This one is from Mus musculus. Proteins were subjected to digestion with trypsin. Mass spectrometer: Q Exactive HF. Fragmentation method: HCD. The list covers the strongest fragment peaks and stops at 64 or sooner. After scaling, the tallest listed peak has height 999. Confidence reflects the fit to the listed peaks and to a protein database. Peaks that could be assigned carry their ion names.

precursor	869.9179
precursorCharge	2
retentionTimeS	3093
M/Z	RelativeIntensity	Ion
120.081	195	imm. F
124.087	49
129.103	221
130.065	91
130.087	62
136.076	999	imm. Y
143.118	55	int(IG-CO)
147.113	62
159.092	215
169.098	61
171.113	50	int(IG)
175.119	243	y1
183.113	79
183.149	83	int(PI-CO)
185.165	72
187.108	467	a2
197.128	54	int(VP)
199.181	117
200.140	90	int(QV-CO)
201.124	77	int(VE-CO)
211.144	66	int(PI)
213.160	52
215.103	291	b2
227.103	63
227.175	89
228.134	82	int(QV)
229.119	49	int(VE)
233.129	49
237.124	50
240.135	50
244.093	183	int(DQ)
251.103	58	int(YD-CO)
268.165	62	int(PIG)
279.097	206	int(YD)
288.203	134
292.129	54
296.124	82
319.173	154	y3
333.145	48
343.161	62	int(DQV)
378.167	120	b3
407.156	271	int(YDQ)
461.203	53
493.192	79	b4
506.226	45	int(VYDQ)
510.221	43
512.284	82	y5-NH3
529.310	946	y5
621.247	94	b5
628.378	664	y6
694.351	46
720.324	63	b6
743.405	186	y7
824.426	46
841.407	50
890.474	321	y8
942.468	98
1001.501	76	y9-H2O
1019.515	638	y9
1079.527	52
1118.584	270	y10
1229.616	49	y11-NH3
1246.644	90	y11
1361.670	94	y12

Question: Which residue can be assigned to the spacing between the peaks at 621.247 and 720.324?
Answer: The interval measures 99.077 and matches valine (V), residue mass 99.068.

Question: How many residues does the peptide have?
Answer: Number of residues: 15.

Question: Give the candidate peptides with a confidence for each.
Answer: DVYDQVEFDVPIGSR (confidence 99%)